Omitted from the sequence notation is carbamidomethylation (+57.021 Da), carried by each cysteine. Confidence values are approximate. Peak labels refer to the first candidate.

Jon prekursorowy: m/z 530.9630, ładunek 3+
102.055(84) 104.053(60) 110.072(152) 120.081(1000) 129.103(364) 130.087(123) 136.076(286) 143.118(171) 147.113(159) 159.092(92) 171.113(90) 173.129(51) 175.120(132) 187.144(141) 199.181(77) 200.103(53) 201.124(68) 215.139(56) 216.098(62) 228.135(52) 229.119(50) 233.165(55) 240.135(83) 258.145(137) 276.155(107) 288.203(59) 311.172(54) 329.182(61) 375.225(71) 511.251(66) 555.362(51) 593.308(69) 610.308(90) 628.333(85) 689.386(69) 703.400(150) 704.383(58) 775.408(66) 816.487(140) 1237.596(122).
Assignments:
ion	m/z
y1+	147.113
y2+	276.155
y3+	375.225
y6+	703.400
y7+	816.487
b2+	258.145
b6+	628.333
b7+	775.408
y1-H2O+	129.103
y1-NH3+	130.087
b2-H2O+	240.135
b5-H2O+	511.251
a1+	102.055
int. TL-CO	187.144
int. VE-CO	201.124
int. TL	215.139
int. NT	216.098
int. LN	228.135
int. VE	229.119
int. LNT-H2O	311.172
int. LNT	329.182
immonium F	120.081
Top candidate: EKGVDVFLNTLVEK - near certain, 99%
Modified residues: none
Calculated mass: 1589.8665 Da
Error: +0.4 ppm
Intensity explained: 65%
Backbone bonds with an ion: 7 of 13
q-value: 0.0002
Order not fixed by the main ion series: E1-K2, G3-V6, N9-L11

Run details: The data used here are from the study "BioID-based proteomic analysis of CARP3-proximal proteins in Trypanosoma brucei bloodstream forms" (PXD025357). Sample organism: Trypanosoma brucei. Sample conditions: material: cells; time: bloodstream form. The proteins were cleaved with trypsin. MS/MS acquired on Q Exactive. Note that fragments of known charge are reported as if singly charged.